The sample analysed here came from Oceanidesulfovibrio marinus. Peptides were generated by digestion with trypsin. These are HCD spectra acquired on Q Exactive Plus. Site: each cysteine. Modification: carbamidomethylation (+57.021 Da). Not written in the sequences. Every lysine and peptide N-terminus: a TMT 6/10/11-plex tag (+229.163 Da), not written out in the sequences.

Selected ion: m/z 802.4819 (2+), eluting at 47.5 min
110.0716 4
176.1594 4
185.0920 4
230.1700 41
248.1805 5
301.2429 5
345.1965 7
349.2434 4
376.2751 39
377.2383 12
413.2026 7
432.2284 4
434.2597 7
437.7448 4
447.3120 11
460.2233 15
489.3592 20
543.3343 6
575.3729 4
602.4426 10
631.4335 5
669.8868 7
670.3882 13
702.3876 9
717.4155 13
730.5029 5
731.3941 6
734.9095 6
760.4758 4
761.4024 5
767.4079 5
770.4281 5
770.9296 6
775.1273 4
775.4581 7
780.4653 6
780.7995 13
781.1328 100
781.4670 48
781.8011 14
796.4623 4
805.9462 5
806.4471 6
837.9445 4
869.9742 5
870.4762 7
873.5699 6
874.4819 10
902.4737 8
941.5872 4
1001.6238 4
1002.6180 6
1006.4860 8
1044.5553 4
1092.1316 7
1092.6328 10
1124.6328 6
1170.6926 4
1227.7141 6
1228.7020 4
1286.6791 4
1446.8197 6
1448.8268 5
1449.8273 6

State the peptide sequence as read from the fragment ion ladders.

With a charge of 2+, the precursor at m/z 802.4819 amounts to 1602.949 Da as a neutral molecule.

The y ions, taken from the C-terminus, build up from water plus a proton (19.018):
y1 376.2751: +357.2573 = K(+229.16)
y2 447.3120: +71.0369 = A
y4 631.4335: +184.1215 = a gap consistent with A + L/I
y5 760.4758: +129.0423 = E
y(n) 1170.6926: +410.2168 = an unresolved gap
y(n) 1227.7141: +57.0215 = G
From the last y ion up to MH+: 376.24 = F with the terminal +229.16

b series, read from the N-terminus, beginning at a proton (1.007):
b1 377.2383: +376.2310 = F with the terminal +229.16
b2 434.2597: +57.0214 = G
b(n) 731.3941: +297.1344 = an unresolved gap
b(n) 1044.5553: +313.1612 = an unresolved gap
MH+ less water exceeds the last b ion by 541.39, corresponding to an unresolved gap

The complement of y 760.4758 lies 113.09 from b 731.3941: L/I
The complement of y 631.4335 lies 71.02 from b 1044.5553: A
The complement of y 447.3120 lies 113.10 from b 1044.5553: L/I

That gives FG[297.1344 Da]LEALAK; these steps do not settle the rest. L is written for L/I.

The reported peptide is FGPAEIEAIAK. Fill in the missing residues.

- PAE: calculated 297.132, observed 297.1344
The peptide's calculated mass is 1602.939 Da.

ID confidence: very likely
Annotated peaks: 230.17 is intact tag; 349.24 is a1; 376.28 is y1; 377.24 is b1; 434.26 is b2; 447.31 is y2; 631.43 is y4; 731.39 is b5; 760.48 is y5; 1044.56 is b8; 1170.69 is y9; 1227.71 is y10